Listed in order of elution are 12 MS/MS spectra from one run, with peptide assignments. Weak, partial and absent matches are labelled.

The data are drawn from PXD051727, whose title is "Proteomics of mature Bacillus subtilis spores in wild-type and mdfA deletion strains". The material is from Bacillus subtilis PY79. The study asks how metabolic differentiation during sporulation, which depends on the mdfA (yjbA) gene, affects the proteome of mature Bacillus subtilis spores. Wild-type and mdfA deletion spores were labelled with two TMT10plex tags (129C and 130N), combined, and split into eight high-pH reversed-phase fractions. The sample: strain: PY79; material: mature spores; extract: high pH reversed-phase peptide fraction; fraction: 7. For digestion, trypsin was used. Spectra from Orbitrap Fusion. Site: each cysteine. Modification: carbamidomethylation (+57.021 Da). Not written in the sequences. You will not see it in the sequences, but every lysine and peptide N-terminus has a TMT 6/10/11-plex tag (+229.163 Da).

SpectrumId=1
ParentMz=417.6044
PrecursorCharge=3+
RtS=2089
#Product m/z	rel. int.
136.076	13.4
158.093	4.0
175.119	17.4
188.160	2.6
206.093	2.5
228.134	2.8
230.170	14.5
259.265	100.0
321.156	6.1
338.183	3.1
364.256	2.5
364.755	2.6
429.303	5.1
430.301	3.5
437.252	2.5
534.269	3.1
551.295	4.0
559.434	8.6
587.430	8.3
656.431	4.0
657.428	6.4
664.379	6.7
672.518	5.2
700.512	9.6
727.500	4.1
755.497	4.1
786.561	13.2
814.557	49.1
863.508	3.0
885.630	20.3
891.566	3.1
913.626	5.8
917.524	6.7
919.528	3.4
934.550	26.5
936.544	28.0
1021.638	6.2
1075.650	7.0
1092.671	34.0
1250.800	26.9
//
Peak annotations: none
Possible peptides: no reliable match
Observed mass: 1249.791 Da

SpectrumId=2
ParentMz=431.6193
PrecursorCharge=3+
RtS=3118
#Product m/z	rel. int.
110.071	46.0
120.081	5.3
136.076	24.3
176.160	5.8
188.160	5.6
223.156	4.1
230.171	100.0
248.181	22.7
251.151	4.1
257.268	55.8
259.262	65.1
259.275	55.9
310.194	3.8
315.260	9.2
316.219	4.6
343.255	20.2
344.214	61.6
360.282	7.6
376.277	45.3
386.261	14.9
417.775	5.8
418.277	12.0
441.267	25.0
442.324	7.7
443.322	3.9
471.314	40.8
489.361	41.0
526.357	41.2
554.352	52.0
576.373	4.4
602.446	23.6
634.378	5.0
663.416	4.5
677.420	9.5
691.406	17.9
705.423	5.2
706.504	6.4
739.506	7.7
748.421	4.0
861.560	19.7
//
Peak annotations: intact tag 230.171 | b1 344.214 | b3 554.352 | imm H 110.071 | y1 376.277 | a3 526.357 | y2 489.361 | b2 441.267 | y3 602.446 | b4 691.406 | y4 739.506 | a1 316.219 | a4 663.416 | IH internal 251.151 | IH-CO internal 223.156
Possible peptides:
- NPIHLIK, high, 95%
Calculated monoisotopic mass: 1291.8382 Da | Observed mass: 1291.836 Da

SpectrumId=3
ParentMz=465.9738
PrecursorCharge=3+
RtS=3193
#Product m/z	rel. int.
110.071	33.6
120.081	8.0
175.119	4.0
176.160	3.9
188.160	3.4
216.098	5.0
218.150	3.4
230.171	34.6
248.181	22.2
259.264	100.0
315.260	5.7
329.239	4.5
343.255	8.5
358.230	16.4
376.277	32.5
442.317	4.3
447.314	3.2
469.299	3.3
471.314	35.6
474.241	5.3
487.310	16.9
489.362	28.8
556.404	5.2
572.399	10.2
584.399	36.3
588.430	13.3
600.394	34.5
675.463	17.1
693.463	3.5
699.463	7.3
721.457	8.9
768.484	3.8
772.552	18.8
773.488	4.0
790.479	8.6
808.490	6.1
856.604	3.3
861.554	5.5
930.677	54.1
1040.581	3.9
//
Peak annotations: b3 584.399 | b2 471.314 | intact tag 230.171 | imm H 110.071 | y1 376.277 | y2 489.362 | y4 675.463 | b1 358.230 | y3 588.430 | b4 721.457 | b5-H2O 790.479 | b5 808.490 | a3 556.404 | a4 693.463
Possible peptides:
- QLIHSVLK, very high, 99%
Calculated monoisotopic mass: 1394.9015 Da | Observed mass: 1394.900 Da

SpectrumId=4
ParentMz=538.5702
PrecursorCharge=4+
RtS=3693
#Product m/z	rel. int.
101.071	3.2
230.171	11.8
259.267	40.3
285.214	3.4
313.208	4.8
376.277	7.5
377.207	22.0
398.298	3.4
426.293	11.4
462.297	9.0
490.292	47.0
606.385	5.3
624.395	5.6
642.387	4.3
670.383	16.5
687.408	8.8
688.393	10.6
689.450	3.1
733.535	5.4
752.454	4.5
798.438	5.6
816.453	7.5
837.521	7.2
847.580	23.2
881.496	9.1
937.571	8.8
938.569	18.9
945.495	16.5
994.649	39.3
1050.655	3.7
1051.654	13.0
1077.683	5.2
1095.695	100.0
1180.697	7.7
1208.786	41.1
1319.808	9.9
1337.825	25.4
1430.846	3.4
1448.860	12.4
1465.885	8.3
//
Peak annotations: none
Possible peptides: no reliable match
Observed mass: 2150.252 Da

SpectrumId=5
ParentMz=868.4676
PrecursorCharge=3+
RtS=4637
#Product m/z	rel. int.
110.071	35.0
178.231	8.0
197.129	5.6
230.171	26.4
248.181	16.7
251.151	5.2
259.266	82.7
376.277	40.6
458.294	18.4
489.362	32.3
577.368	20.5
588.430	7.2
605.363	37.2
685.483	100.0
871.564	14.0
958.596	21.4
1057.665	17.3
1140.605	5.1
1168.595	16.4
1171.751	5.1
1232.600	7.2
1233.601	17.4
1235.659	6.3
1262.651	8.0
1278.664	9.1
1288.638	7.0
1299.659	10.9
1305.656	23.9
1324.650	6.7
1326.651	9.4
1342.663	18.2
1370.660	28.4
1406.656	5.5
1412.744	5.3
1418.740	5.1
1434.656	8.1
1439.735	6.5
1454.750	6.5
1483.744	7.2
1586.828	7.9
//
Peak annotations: none
Possible peptides: unassigned
Observed mass: 2602.381 Da

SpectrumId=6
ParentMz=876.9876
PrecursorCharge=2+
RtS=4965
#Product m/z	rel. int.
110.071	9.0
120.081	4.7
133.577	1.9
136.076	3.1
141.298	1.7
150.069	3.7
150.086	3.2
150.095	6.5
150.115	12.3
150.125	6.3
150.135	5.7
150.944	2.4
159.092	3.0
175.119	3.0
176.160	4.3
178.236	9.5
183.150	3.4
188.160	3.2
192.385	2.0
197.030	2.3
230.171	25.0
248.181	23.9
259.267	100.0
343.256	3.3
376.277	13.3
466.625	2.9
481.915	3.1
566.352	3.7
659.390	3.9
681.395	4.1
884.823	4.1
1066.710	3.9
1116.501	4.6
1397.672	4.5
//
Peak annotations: none
Possible peptides: unknown
Observed mass: 1751.961 Da

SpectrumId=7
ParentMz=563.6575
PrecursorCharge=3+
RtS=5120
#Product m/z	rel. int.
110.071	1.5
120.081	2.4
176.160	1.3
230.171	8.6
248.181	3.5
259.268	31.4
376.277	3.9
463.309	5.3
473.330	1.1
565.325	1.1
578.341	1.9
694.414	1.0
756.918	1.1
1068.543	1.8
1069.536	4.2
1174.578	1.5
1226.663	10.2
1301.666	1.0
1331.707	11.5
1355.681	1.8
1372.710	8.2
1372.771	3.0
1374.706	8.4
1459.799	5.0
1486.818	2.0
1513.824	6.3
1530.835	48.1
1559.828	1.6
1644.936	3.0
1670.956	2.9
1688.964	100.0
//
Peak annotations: none
Possible peptides: not identified
Observed mass: 1687.951 Da

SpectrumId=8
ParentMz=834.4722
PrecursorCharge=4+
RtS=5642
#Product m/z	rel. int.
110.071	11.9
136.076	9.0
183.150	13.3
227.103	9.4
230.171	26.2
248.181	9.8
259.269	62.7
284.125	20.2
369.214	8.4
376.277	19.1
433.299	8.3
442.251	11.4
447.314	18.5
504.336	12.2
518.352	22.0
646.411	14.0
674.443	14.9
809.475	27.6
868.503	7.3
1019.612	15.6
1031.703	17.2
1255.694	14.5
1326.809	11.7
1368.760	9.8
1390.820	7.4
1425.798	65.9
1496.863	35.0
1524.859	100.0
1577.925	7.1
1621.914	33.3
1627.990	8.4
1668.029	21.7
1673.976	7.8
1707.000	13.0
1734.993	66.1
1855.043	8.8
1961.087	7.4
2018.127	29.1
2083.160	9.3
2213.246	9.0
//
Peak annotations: b11 1524.859 | b13 1734.993 | b10 1425.798 | a11 1496.863 | b12 1621.914 | b16 2018.127 | y5 809.475 | intact tag 230.171 | y3 518.352 | PEG internal 284.125 | y1 376.277 | y2 447.314 | y7 1019.612 | b8 1255.694 | y4 646.411 | a13 1707.000 | imm H 110.071 | b2 442.251 | b9 1368.760 | PE internal 227.103 | imm Y 136.076 | b15 1961.087
Possible peptides:
- PDIRPHYFIGVPIPEGIANPIYQAAK, very high, 99%
Calculated monoisotopic mass: 3333.8643 Da | Observed mass: 3333.860 Da

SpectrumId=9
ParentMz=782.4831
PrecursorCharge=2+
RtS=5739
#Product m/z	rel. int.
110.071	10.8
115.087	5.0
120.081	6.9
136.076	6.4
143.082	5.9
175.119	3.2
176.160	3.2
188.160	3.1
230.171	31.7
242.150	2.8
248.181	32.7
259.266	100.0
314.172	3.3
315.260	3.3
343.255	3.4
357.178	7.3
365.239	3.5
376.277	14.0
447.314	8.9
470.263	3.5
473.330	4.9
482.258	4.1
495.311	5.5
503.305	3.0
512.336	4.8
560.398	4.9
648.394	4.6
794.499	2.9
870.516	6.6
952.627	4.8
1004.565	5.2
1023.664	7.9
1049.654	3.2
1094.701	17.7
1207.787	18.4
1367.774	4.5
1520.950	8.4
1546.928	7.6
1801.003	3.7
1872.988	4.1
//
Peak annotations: intact tag 230.171 | y1 376.277 | y2 447.314 | b7 1004.565 | a3 473.330 | y3 560.398
Possible peptides:
- ATVLM(+15.99)SRIAK, low, 40%
- something else, low, 60%
Observed mass: 1562.952 Da

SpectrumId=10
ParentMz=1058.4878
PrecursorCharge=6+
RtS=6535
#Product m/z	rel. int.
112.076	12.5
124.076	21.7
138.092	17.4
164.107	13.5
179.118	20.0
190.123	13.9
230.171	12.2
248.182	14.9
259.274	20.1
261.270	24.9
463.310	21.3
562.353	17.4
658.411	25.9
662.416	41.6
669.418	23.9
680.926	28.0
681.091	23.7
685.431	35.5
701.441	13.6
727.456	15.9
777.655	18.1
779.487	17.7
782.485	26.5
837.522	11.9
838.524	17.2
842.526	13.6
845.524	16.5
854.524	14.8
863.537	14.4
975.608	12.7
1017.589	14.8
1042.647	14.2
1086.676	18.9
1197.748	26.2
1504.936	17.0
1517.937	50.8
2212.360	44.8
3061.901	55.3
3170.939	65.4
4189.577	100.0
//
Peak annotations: none
Possible peptides: no confident match
Observed mass: 6344.883 Da

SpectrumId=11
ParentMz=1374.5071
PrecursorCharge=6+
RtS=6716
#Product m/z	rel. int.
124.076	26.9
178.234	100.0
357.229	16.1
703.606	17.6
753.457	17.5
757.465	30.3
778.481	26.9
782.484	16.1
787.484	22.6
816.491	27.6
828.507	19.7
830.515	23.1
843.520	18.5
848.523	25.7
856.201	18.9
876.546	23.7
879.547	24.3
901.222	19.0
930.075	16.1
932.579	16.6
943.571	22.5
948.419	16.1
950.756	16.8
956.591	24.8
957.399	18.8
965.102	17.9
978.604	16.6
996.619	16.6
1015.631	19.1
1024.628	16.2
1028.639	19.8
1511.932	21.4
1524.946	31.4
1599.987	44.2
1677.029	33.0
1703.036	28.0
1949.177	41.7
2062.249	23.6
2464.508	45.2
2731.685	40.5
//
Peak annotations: none
Possible peptides: no confident match
Observed mass: 8240.999 Da

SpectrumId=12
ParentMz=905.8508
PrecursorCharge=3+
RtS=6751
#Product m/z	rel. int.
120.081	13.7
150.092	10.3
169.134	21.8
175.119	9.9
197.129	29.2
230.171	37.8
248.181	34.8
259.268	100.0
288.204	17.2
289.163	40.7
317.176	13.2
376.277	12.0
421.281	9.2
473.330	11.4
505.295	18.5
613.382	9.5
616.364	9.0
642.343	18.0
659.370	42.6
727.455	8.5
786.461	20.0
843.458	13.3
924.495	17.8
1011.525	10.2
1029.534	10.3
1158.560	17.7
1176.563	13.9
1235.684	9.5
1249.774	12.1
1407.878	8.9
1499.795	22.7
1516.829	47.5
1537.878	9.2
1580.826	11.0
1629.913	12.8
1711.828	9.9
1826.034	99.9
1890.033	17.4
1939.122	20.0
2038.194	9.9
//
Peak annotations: none
Possible peptides: unknown
Observed mass: 2714.531 Da